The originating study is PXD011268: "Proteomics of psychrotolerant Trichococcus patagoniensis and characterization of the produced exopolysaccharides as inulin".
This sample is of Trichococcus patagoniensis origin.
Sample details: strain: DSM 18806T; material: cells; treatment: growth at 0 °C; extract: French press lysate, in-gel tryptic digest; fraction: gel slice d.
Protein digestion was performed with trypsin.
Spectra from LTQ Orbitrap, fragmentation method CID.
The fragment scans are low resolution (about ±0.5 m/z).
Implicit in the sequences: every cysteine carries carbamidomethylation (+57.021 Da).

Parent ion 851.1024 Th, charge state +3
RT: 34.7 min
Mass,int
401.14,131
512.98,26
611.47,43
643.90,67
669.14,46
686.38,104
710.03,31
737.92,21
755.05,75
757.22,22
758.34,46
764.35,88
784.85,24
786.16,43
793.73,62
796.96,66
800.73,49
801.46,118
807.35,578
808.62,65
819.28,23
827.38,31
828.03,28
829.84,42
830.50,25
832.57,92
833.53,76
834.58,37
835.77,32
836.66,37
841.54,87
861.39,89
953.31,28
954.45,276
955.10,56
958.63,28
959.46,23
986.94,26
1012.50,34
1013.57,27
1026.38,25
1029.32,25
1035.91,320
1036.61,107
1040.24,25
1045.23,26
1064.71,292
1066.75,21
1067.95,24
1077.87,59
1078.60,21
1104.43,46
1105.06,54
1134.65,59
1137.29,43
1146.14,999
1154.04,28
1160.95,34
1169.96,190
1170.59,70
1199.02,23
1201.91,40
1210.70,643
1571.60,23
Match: VLAIENGRIVRDQQEGEYGYEI
Probability correct: 99%
Other candidates: none
Mods: none; Chemical formula: C111H175N31O38; Calculated monoisotopic mass: 2550.2714 Da; Mass error: +5.5 ppm; Share of listed intensity explained: 64%; Backbone bonds with an ion: 11 of 21; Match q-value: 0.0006; Protein's organism: Trichococcus patagoniensis; Measured neutral mass: 2550.285 Da; Residues the ladder does not order: V1-L2, I4-R11, G16-E17
Peak identities: b_20²⁺ = 1146.14, b_21²⁺ = 1210.70, b_21³⁺ = 807.35, b_18²⁺ = 1035.91, b_19²⁺ = 1064.71, b_17²⁺ = 954.45, y_20²⁺ = 1169.96, b_21-H2O³⁺ = 801.46, b_15²⁺ = 861.39, b_20³⁺ = 764.35, b_14²⁺ = 796.96, y_19²⁺ = 1134.65, b_12²⁺ = 669.14, b_11²⁺ = 611.47, y_7 = 830.50